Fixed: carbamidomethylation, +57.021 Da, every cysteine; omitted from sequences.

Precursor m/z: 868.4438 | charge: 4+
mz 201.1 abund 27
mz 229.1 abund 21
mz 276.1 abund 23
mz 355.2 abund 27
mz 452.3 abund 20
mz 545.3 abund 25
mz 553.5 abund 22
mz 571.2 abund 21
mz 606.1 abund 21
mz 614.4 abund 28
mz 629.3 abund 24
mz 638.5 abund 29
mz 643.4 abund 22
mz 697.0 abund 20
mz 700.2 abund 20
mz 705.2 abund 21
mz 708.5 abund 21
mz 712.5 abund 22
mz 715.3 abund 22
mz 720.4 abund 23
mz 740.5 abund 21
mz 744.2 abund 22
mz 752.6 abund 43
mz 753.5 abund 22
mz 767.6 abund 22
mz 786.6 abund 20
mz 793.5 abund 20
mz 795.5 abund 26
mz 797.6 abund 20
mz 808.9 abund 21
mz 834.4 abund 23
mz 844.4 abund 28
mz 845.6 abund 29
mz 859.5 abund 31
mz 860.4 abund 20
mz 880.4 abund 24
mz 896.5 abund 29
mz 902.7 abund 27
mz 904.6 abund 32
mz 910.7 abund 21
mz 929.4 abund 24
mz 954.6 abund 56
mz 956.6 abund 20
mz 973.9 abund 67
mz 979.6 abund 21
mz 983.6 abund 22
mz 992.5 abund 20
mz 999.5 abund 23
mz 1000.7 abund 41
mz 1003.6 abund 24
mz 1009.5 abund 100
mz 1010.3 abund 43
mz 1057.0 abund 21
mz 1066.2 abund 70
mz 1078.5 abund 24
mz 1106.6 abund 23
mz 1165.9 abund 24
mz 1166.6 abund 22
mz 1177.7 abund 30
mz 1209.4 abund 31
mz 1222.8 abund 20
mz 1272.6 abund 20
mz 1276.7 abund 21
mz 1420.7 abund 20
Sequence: LDTNTSTYLMSLLANDTLNIVASDHR(+10)PFTTK(+8)
Confidence in the match: 0.99
Elemental formula: C138[13C]12H242N34[15N]6O51S
Monoisotopic mass: 3469.7518 Da
Mass error: -1.6 ppm
Protein's organism: Homo sapiens
Measured neutral mass: 3469.746 Da
Residues the ladder does not order: L1-D2, T3-T5, S6-Y8, L9-L12, L13-A14, N15-D16, N19-I20, S23-D24, R26-K31
Fragment ions: 767.6 is y6 | 904.6 is y7 | 1106.6 is y9 | 1177.7 is y10 | 1276.7 is y11 | 752.6 is y13++ | 808.9 is y14++ | 859.5 is y15++ | 973.9 is y17++ | 1066.2 is y19++ | 229.1 is b2 | 545.3 is b5 | 896.5 is b8 | 1000.7 is y18-H2O++ | 1222.8 is y22-H2O++ | 715.3 is b7-H2O | 992.5 is b9-NH3 | 201.1 is a2 | 614.4 is b6-H2O or b11++ | 1009.5 is b9 or y18++

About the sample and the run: The origin of the sample is Homo sapiens. Experimental condition: strain: HEK293 Flp-In T-REx; material: whole cell lysate; medium: SILAC DMEM high glucose with 10% dialyzed FBS; time: 72 h after siRNA transfection; silac mix: TRABD siRNA versus non-targeting siRNA. The protease used was trypsin. Fragment spectra were generated by HCD and measured on Orbitrap Ascend. Expect fragment mass errors of up to 0.5 m/z.